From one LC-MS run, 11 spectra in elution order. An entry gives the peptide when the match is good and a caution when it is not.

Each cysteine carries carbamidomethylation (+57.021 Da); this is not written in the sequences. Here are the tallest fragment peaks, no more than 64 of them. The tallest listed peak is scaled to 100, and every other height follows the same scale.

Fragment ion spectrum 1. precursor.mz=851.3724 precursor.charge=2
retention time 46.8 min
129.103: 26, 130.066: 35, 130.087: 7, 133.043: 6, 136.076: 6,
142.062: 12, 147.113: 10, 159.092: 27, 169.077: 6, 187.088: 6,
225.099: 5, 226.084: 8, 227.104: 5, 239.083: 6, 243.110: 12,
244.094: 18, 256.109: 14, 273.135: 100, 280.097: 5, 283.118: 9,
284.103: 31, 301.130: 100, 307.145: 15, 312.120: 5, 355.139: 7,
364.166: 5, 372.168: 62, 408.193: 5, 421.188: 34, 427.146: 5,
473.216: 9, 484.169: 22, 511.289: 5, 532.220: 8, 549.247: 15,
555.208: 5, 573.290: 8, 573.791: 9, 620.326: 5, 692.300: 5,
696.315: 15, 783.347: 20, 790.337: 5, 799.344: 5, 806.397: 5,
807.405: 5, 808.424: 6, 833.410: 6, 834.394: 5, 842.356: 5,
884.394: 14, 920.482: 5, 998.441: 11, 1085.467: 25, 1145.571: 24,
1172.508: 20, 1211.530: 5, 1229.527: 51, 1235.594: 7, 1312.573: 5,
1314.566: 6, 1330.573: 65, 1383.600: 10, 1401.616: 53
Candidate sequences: {"NWATGSSNTSFQGGCK": 0.99}
Chemical formula: C70H104N22O26S
Ions assigned:
y1-18	129.103
y1-17	130.087
imm C(cam)	133.043
y1	147.113
imm W	159.092
internal QGG	243.110
a2	273.135
b2-18	283.118
b2-17	284.103
b2	301.130
y2	307.145
b3-17	355.139
y3	364.166
b3	372.168
y4	421.188
b4	473.216
y5-17	532.220
y5	549.247
y14-18(2+)	692.300
y6	696.315
y7	783.347
y8	884.394
y9	998.441
y10	1085.467
y11	1172.508
y12	1229.527
y13-18	1312.573
y13	1330.573
y14-18	1383.600
y14	1401.616

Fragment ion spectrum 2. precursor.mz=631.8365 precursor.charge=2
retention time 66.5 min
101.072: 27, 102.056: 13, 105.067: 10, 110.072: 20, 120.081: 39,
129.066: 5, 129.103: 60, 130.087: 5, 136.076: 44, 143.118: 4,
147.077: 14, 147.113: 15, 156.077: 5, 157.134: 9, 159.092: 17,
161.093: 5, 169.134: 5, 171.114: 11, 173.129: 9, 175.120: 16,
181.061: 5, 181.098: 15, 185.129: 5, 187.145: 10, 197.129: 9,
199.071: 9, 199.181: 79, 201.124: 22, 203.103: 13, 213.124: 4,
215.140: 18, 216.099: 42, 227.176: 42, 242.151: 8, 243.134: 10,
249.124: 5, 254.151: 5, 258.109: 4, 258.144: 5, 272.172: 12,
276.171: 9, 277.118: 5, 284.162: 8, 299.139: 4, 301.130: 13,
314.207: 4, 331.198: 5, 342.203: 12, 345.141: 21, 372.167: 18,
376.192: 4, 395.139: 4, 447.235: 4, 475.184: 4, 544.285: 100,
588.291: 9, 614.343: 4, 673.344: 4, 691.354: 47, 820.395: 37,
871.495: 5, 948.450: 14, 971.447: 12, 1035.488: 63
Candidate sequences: {"LLSQEFPAGSGR isolated at M+1": 0.99}
Chemical formula: C55H88N16O18
Ions assigned:
imm Q	101.072
imm E	102.056
imm F	120.081
internal AG	129.066
internal LS-28	173.129
y1	175.120
a2	199.181
internal LS	201.124
internal SQ	216.099
b2	227.176
internal EF-28	249.124
internal QE	258.109
internal EF	277.118
b3	314.207
internal SQE	345.141
y4	376.192
y5	447.235
y6	544.285
y7-18	673.344
y7	691.354
y8	820.395
y9	948.450
y10	1035.488

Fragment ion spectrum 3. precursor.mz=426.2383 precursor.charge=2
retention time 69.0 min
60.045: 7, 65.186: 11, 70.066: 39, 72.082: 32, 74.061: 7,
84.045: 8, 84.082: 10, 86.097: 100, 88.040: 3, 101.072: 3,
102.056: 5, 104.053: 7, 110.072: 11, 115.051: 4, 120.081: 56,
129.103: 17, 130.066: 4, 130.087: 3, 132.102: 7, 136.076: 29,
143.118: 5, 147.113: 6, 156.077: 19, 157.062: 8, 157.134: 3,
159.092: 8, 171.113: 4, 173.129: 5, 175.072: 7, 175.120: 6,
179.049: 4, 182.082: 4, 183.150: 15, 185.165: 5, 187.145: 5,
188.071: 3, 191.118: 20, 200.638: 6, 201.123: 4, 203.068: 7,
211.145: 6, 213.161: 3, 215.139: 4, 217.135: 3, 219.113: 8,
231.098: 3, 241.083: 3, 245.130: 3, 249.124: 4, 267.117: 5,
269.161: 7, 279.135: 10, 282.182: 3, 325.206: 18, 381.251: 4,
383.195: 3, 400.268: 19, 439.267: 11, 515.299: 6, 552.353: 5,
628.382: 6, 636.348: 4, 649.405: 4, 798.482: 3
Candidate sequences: {"SDPIAVLH": 0.65, "something else": 0.35}
Ions assigned:
a1	60.045
imm P	70.066
imm V	72.082
imm L/I	86.097
imm D	88.040
imm H	110.072
internal AV-28	143.118
y1	156.077
internal AV	171.113
a2	175.072
internal PI-28	183.150
internal VL-28	185.165
b2	203.068
internal PI	211.145
internal VL	213.161
y2	269.161
internal PIA	282.182
y6(2+)	325.206
internal PIAV	381.251
y4	439.267
y5	552.353
y6	649.405

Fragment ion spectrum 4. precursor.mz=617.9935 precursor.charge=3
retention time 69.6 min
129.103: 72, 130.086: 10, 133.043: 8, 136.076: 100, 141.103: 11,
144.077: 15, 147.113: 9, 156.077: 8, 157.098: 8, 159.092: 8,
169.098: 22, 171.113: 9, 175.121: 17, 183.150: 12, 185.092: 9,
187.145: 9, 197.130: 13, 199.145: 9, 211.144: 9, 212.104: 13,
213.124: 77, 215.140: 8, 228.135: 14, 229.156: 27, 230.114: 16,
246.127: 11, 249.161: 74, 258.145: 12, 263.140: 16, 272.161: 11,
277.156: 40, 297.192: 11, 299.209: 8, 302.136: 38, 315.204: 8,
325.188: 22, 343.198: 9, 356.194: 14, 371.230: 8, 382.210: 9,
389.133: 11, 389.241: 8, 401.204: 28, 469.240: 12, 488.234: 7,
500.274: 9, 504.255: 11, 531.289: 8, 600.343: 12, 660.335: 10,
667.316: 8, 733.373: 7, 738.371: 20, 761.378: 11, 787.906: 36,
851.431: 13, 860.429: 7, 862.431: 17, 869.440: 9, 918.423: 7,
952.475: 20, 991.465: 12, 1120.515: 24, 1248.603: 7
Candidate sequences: {"LYVGGLKEETTEENIR isolated at M+1": 0.99}
Chemical formula: C80H131N21O29
Ions assigned:
imm Y	136.076
y1	175.121
internal GGL	228.135
a2	249.161
b2	277.156
internal GLK	299.209
internal LKE	371.230
internal KEET	488.234
internal LKEE	500.274
y4	531.289
y5	660.335
y13(2+)	738.371
y6	761.378
y14(2+)	787.906
y15-18(2+)	860.429
y7	862.431
y15(2+)	869.440
y8	991.465
y9	1120.515
y10	1248.603

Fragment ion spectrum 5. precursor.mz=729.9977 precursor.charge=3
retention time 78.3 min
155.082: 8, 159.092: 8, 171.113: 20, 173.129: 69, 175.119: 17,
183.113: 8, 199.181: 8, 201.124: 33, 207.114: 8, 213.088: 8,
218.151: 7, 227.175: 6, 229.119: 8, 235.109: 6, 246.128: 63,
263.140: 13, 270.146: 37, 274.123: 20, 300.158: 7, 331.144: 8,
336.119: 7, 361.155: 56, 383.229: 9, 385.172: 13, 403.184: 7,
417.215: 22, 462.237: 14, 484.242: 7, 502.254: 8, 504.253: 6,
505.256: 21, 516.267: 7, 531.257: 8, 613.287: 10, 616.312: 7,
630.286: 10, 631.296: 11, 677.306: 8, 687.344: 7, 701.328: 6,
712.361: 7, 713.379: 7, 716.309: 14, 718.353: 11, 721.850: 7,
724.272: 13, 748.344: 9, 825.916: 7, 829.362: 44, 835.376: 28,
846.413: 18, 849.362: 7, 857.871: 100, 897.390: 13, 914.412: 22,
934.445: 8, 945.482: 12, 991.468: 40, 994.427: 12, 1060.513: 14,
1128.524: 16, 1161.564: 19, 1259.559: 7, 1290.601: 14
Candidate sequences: {"SLCIGPEGDMHGVSAGDCAVR": 0.99}
Chemical formula: C87H142N28O32S3
Ions assigned:
internal GP	155.082
internal IG	171.113
a2	173.129
y1	175.119
b2-18	183.113
b2	201.124
internal LC-28	246.128
internal LC	274.123
internal CIG	331.144
b3	361.155
y4	505.256
b5	531.257
y12(2+)	630.286
y6	677.306
y14(2+)	716.309
y7	748.344
y16(2+)	829.362
y8	835.376
y17-17(2+)	849.362
y17(2+)	857.871
y18(2+)	914.412
y9	934.445
y10	991.468
y19(2+)	994.427
y11	1128.524
y12	1259.559

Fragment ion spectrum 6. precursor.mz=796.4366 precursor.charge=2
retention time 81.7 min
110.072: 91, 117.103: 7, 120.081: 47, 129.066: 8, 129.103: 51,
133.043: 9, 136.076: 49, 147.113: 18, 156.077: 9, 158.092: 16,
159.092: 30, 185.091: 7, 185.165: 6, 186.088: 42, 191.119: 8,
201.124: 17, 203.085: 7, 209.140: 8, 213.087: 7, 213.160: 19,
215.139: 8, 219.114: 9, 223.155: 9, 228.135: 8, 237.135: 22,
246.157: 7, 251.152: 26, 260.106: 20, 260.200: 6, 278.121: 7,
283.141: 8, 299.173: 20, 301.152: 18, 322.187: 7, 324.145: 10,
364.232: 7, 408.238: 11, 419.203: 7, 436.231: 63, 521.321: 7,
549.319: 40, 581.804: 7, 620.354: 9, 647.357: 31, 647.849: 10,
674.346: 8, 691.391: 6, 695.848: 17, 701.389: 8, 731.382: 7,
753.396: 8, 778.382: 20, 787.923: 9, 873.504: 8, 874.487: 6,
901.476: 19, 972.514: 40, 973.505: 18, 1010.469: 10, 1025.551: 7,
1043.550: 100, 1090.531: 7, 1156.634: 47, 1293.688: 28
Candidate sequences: {"NALHLAAEAGRENIL": 0.99}
Chemical formula: C68H114N22O22
Ions assigned:
imm H	110.072
internal AG	129.066
a2	158.092
b2	186.088
internal LH-28	223.155
internal NI	228.135
internal LH	251.152
b3	299.173
internal ALH	322.187
a4	408.238
b4-17	419.203
b4	436.231
a5	521.321
b5	549.319
b6	620.354
y12(2+)	647.357
b13(2+)	674.346
b7	691.391
y6	701.389
precursor-17(2+)	787.923
y8	901.476
y9	972.514
y10	1043.550
y11	1156.634
y12	1293.688

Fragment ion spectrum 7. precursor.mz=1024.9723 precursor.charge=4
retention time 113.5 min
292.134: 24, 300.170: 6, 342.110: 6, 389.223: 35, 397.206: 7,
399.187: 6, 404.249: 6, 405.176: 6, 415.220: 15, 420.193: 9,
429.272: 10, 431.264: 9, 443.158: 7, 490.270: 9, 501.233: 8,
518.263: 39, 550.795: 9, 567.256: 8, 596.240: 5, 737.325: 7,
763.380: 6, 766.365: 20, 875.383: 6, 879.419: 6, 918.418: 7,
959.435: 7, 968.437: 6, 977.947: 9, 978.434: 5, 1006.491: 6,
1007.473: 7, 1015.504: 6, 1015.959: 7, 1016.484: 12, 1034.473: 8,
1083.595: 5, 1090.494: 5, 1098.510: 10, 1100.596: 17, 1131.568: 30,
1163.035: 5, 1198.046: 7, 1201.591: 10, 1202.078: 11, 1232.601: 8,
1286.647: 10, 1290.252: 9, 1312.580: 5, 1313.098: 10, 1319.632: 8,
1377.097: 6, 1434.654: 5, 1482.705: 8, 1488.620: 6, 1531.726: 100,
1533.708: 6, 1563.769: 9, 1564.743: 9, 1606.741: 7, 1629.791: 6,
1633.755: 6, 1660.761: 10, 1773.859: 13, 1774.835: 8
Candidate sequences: {"DLPALEDKCTSLENDAQQLCSEYEGEPEEEIVKEK isolated at M+1": 0.35, "DLPALEDKCTSLEN[+0.9840]DAQQLCSEYEGEPEEEIVKEK": 0.25, "DLPALEDKCTSLENDAQ[+0.9840]QLCSEYEGEPEEEIVKEK": 0.05, "something else": 0.35}
Ions assigned, taking the likeliest candidate:
b4	397.206
y3	404.249
y9(2+)	550.795
y22(3+)	875.383
y23(3+)	918.418
y16(2+)	977.947
y17(2+)	1034.473
y18(2+)	1098.510
y9	1100.596
y20(2+)	1198.046
y11	1286.647
y22(2+)	1312.580
y23(2+)	1377.097

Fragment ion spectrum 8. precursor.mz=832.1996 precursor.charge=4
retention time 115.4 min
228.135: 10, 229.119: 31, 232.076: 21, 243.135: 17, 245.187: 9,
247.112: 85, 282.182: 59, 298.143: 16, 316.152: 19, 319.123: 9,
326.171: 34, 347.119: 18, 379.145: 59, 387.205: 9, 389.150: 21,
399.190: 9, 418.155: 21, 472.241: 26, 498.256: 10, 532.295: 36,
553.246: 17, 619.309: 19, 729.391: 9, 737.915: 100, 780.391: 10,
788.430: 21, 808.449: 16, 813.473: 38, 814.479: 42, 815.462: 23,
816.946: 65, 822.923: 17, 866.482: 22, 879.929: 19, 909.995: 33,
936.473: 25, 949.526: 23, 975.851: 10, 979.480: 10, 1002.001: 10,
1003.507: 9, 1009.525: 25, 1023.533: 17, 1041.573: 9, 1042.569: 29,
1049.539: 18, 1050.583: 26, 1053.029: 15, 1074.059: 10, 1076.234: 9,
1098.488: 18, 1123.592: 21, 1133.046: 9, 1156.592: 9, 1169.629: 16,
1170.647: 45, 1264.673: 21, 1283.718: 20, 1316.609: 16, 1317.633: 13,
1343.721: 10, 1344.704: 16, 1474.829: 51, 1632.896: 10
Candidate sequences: {"VTVTDVSAIKDVDYSVGTPLDVTFEKGELVK isolated at M+1": 0.90}
Chemical formula: C149H242N34O51
Ions assigned:
b3-18	282.182
internal VTD	316.152
internal PLD	326.171
b5-18	498.256
y13-17(2+)	729.391
y13(2+)	737.915
y14(2+)	788.430
y15-17(2+)	808.449
y15(2+)	816.946
y16(2+)	866.482
y17(2+)	909.995
y8	949.526
y9	1050.583
y11	1264.673
b13	1343.721
y13	1474.829
y15	1632.896

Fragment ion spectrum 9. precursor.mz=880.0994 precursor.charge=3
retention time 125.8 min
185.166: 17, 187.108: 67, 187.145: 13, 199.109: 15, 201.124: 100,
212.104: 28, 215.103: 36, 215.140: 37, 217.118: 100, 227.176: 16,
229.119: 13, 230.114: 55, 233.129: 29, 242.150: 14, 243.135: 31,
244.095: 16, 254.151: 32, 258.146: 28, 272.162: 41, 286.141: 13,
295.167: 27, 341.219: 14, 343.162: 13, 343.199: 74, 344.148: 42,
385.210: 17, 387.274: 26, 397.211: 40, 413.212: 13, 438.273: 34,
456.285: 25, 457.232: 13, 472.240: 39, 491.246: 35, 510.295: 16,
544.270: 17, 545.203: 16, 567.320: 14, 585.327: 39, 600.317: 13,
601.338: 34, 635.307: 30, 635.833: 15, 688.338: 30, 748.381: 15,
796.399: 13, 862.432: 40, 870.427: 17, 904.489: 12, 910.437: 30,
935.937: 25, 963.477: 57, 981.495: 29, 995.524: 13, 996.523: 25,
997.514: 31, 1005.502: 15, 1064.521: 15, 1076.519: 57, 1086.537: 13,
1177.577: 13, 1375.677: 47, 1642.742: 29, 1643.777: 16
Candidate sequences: {"GTLTSPNFPSPYPTDVTCEWVIR isolated at M+1": 0.85, "something else": 0.15}
Chemical formula: C119H177N29O37S
Ions assigned:
b3-18	254.151
b3	272.162
y3	387.274
y11(2+)	688.338
y6	862.432
y15(2+)	910.437
y7	963.477
y9	1177.577
y11	1375.677

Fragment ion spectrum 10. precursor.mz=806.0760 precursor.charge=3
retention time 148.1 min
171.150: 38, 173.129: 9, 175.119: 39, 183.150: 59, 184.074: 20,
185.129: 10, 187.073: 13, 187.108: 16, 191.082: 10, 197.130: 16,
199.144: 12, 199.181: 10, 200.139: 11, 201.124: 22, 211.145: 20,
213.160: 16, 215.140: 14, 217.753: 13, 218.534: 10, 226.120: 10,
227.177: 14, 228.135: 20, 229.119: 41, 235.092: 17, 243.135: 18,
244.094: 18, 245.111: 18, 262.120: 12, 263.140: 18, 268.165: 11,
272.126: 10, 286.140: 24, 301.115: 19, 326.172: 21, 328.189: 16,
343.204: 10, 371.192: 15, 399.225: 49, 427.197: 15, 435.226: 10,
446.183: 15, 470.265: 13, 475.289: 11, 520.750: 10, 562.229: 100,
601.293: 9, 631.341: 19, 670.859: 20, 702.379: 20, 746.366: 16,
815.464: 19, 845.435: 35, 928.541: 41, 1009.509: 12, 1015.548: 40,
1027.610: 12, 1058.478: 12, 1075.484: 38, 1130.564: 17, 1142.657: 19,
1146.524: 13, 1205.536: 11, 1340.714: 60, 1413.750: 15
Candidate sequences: {"CDKFPENLAPLDGLVDDLLDR isolated at M+1": 0.90}
Chemical formula: C105H167N27O36S
Ions assigned:
y1	175.119
internal LDG	286.140
internal PLD	326.172
internal LVD	328.189
internal LDGL	399.225
b7(2+)	446.183
y5	631.341
y12(2+)	670.859
y6	746.366
y7	845.435
y9	1015.548
b9-17	1058.478
b9	1075.484
y10	1130.564
y12	1340.714

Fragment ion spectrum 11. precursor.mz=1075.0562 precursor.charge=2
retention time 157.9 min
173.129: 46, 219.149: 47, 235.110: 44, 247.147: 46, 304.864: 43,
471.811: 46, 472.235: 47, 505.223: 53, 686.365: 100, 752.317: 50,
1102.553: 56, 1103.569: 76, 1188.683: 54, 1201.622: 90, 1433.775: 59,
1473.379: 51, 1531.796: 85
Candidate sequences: {"FVEELSELVTESVPDLWR isolated at M+1": 0.90}
Chemical formula: C98H150N22O32
Ions assigned:
a2	219.149
b2	247.147
b4	505.223
y5	686.365
y9	1102.553
y10	1201.622

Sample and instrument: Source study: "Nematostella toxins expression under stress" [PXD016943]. Sample organism: Nematostella vectensis. Conditions of this sample: material: whole polyps (3 females pooled); strain: North Carolina population; treatment: control (20 °C, normal conditions). Proteolysis was carried out with trypsin. Setup: Q Exactive, HCD.